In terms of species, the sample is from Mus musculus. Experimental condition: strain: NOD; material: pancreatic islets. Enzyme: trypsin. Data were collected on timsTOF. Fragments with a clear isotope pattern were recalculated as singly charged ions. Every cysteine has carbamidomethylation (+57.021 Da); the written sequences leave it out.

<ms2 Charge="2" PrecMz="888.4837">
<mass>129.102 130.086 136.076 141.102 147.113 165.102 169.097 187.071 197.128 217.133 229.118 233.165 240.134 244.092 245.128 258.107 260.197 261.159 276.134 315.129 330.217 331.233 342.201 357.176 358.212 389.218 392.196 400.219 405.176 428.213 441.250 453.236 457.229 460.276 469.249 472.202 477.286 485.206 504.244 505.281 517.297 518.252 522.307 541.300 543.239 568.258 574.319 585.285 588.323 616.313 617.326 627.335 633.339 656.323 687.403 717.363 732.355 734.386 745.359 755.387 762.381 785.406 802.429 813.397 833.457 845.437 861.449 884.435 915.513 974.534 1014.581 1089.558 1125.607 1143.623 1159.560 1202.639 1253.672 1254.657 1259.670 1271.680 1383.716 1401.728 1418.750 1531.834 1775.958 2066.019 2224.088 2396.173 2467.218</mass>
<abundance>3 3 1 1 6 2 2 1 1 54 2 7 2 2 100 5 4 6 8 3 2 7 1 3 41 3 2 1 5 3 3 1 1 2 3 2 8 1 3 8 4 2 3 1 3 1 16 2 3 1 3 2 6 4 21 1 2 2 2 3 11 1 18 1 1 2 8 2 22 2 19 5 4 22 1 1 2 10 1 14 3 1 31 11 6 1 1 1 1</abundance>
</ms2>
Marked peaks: 129.10 (y1-H2O); 130.09 (y1-NH3); 147.11 (y1); 187.07 (int. GE); 217.13 (a2); 229.12 (int. EV); 233.17 (int. FI-CO); 244.09 (int. GGE); 245.13 (b2); 258.11 (int. QE); 260.20 (y2); 261.16 (int. FI); 276.13 (int. FQ); 315.13 (int. GGEA); 330.22 (a3); 331.23 (y3); 342.20 (int. EVI); 357.18 (int. QEV); 358.21 (b3); 389.22 (int. IFQ); 405.18 (int. FQE); 457.23 (int. EVID); 460.28 (y4); 477.29 (a4); 504.24 (int. FQEV); 505.28 (b4); 517.30 (y5); 574.32 (y6); 616.31 (b5-NH3); 627.34 (y12-H2O++); 633.34 (b5); 687.40 (y7); 734.39 (a6); 745.36 (b6-NH3); 762.38 (b6); 785.41 (y8-NH3); 802.43 (y8); 833.46 (a7); 861.45 (b7); 915.51 (y9); 974.53 (b8); 1014.58 (y10); 1089.56 (b9); 1125.61 (y11-H2O); 1143.62 (y11); 1202.64 (b10); 1253.67 (y12-H2O); 1254.66 (y12-NH3); 1259.67 (b11); 1271.68 (y12); 1401.73 (y13-NH3); 1418.75 (y13); 1531.83 (y14); 1775.96 (prec)
Possible peptides:
1. PFIFQEVIDLGGEAIK (99%)
Mods: none
Molecular formula: C84H130N18O24
Matched intensity: 89%